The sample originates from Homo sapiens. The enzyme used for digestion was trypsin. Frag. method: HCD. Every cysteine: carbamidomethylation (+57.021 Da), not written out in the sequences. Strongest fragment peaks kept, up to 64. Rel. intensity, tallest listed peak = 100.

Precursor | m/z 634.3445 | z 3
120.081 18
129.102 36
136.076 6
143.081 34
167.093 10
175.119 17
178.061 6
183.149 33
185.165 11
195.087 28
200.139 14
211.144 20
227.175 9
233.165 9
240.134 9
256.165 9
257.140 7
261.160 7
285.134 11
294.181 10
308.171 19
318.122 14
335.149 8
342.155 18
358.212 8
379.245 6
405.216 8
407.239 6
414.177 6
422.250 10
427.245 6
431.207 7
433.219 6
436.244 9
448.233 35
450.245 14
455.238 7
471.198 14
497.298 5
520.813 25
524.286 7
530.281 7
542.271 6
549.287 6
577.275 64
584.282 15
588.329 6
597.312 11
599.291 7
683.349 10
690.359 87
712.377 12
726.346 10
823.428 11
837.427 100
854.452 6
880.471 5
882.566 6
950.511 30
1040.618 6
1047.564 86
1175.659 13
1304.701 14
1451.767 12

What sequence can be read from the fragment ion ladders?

The precursor at m/z 634.3445 with charge 3+ has a neutral mass of 1900.012 Da.

y series read C-terminus first; origin at water plus a proton (19.018):
y1 175.119: +156.101 = R
y2 335.149: +160.030 = C(+57.02)
y3 448.233: +113.084 = L/I
y4 577.275: +129.042 = E
y5 690.359: +113.084 = L/I
y6 837.427: +147.068 = F
y7 950.511: +113.084 = L/I
y8 1047.564: +97.053 = P
y9 1175.659: +128.095 = K
y10 1304.701: +129.042 = E
y11 1451.767: +147.066 = F
Intact peptide (MH+) less the final y ion: 449.25 = a stretch of undetermined residues

Stepping through the b ions from the N-terminus, beginning from a proton (1.007):
b(n) 143.081: +142.074 = tentatively A + A
b(n) 256.165: +113.084 = L/I
b(n) 450.245: +194.080 = a gap that fits G + H (order open)
b(n) 597.312: +147.067 = F
b(n) 854.452: +257.140 = a gap that fits E + K, or R + T (order open)

These steps get as far as <142.074>L<194.080>FEKPLFLELCR, leaving the gaps open. Read L as L or I.

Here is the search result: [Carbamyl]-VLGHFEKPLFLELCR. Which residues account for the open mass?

Gap 142.074 -> [Carbamyl]-V (142.074)
Gap 194.080 -> GH (194.080)
The peptide's calculated mass is 1900.003 Da.

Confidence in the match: 99%
Peaks accounted for:
120.08 immonium F
143.08 b(1)
167.09 int(GH-28)
175.12 y(1)
183.15 int(PL-28)
195.09 int(GH)
211.14 int(PL)
233.17 int(LF-28)
256.17 b(2)
257.14 int(HF-28)
261.16 int(LF)
285.13 int(HF)
308.17 int(LGH)
318.12 y(2)-17
335.15 y(2)
342.16 int(GHF)
358.21 int(PLF)
405.22 int(FEK)
414.18 int(HFE)
422.25 a(4)
431.21 y(3)-17
448.23 y(3)
450.25 b(4)
455.24 int(LGHF)
471.20 int(GHFE)
524.29 y(8)^2
530.28 y(12)^3
542.27 int(HFEK)
549.29 y(13)^3
577.28 y(4)
588.33 y(9)^2
597.31 b(5)
690.36 y(5)
823.43 y(13)^2
837.43 y(6)
854.45 b(7)
950.51 y(7)
1047.56 y(8)
1175.66 y(9)
1304.70 y(10)
1451.77 y(11)